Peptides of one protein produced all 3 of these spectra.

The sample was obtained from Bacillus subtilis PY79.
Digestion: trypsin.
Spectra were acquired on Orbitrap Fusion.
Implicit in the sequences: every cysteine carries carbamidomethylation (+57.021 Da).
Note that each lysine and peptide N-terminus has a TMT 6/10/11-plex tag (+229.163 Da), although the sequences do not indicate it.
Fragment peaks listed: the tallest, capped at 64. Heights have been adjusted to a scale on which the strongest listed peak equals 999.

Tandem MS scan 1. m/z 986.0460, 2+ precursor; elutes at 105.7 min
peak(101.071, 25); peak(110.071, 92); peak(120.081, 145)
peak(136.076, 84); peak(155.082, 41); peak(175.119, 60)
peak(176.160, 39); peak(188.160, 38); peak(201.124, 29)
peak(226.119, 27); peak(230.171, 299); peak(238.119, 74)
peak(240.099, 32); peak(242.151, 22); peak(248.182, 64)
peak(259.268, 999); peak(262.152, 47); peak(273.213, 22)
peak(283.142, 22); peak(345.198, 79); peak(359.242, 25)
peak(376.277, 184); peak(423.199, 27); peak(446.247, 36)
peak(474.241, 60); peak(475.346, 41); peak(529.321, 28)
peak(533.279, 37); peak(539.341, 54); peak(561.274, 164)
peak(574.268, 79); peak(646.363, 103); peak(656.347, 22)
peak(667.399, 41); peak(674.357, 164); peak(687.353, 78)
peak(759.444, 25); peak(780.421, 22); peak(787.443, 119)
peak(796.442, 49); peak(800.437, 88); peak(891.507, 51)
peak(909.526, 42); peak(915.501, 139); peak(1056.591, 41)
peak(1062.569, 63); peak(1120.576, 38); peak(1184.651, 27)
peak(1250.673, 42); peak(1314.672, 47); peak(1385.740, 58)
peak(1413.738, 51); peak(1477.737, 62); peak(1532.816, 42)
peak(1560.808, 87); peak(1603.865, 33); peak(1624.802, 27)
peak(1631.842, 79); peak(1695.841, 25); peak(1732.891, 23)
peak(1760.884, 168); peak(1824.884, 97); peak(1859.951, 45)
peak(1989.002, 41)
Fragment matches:
y1 376.277
y2 539.341
y3 667.399
y4 796.442
y5 909.526
y6 1056.591
y7 1184.651
b1 345.198
b2 474.241
b3 561.274
b4 674.357
b5 787.443
b6 915.501
b7 1062.569
b4-H2O 656.347
a2 446.247
a3 533.279
a4 646.363
a5 759.444
imm(Q) 101.071
imm(F) 120.081
imm(Y) 136.076
tag ion 230.171
Top hit: DESIIQFIEQYK
Match confidence: almost certain

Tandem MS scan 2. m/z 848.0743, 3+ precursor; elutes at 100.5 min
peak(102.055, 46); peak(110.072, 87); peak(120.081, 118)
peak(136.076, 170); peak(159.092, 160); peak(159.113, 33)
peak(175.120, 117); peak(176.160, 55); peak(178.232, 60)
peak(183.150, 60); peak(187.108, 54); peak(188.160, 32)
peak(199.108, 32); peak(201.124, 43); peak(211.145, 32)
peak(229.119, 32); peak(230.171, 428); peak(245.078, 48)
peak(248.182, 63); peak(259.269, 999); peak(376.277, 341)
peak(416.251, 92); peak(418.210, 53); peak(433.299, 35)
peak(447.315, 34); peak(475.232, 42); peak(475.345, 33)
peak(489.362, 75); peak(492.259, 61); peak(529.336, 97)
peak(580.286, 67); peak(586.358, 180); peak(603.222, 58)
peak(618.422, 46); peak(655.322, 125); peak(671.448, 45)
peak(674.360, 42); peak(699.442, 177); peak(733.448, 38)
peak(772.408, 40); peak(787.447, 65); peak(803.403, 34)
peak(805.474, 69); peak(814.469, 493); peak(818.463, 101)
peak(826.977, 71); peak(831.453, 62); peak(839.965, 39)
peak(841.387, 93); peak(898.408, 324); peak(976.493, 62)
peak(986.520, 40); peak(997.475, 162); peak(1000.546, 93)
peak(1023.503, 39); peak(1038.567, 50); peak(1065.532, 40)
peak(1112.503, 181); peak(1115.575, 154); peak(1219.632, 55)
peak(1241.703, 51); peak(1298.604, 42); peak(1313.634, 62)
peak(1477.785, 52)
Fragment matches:
y1 175.120
y4 492.259
y5 655.322
y7 841.387
y8 898.408
y9 997.475
y10 1112.503
y12 1298.604
b1 416.251
b2 529.336
b3 586.358
b4 699.442
b5 814.469
b6 1000.546
b7 1115.575
y3-NH3 418.210
y4-NH3 475.232
b9-H2O 1313.634
a4 671.448
int(SV-CO) 159.113
int(SV) 187.108
int(ID-CO) 201.124
int(ID) 229.119
int(DE) 245.078
imm(E) 102.055
imm(Y) 136.076
imm(W) 159.092
tag ion 230.171
Top hit: WLGIDWDESVDVGGEYGPYR
Match confidence: almost certain

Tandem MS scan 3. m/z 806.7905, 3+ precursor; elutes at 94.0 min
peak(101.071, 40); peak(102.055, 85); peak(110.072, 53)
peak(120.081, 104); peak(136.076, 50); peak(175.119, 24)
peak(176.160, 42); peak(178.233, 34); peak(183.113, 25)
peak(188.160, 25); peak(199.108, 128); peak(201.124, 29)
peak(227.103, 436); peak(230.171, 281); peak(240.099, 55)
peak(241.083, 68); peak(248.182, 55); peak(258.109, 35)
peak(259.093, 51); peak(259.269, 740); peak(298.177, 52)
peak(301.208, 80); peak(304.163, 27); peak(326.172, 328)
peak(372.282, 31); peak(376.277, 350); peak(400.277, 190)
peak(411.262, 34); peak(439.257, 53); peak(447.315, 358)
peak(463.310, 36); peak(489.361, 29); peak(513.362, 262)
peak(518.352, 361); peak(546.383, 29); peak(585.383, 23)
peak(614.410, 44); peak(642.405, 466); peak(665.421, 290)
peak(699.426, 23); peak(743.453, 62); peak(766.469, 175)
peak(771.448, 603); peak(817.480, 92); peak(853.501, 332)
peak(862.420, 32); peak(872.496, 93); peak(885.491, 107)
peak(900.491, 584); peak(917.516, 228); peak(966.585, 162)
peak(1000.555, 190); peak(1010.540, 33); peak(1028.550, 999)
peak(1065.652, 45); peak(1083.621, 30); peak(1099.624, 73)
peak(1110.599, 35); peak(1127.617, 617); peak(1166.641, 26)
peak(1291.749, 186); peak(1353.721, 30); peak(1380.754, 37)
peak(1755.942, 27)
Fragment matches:
y1 376.277
y2 447.315
y3 518.352
y4 665.421
y5 766.469
y6 853.501
y7 966.585
y8 1065.652
y10 1291.749
b1 301.208
b2 400.277
b3 513.362
b4 642.405
b5 771.448
b6 900.491
b7 1028.550
b8 1127.617
b10 1353.721
b7-H2O 1010.540
b8-NH3 1110.599
a2 372.282
a4 614.410
a5 743.453
a6 872.496
a7 1000.555
a8 1099.624
int(LS-H2O) 183.113
int(PE-CO) 199.108
int(LS) 201.124
int(PE) 227.103
int(EQ-H2O) 240.099
int(EE-H2O) 241.083
int(EQ) 258.109
int(EE) 259.093
int(VPE) 326.172
int(PEVL) 439.257
imm(Q) 101.071
imm(E) 102.055
imm(F) 120.081
tag ion 230.171
Top hit: AVLEEEQVPEVLSTFAAK
Match confidence: almost certain

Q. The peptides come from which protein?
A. Glutamate--tRNA ligase (gltX, P22250).

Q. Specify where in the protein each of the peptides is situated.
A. WLGIDWDESVDVGGEYGPYR (65-84), DESIIQFIEQYK (257-268), AVLEEEQVPEVLSTFAAK (400-417).

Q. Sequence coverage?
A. Sequence coverage: 50/483 residues, 10%.